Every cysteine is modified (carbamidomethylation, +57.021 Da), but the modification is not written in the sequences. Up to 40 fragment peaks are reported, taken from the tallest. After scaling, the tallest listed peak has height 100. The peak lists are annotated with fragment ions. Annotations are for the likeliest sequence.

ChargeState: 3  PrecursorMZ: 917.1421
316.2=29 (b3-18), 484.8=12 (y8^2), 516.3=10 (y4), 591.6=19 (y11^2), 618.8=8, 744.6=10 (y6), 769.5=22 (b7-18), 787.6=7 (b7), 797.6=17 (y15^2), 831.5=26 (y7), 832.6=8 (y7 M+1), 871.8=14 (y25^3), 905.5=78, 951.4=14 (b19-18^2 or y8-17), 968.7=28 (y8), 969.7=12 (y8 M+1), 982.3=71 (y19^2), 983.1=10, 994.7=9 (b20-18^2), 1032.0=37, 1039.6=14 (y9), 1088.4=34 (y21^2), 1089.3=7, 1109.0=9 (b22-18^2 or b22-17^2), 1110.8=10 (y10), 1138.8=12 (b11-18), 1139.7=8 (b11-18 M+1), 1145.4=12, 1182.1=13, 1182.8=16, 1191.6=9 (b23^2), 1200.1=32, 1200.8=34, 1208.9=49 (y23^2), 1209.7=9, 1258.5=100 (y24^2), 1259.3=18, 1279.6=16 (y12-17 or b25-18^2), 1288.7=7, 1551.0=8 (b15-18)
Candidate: HPVQLIVPSANPLSDAAAHSEVFGHR
Conf.: 0.99
Alternatives: none
Calculated mass: 2748.4096 Da | Error: -1.9 ppm | Explained intensity: 67% | Protein match: AB hydrolase-1 domain-containing protein (Tb07.15M23.630, Q57Y49) | Location: 269-294 | Protein's organism: Trypanosoma brucei | Precursor neutral mass: 2748.404 Da

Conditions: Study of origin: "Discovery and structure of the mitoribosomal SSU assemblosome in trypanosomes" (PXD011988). The origin of the sample is Trypanosoma brucei brucei TREU927. For digestion, trypsin was used. Recorded on LTQ Orbitrap Elite. The fragment scans are low resolution (about ±0.5 m/z).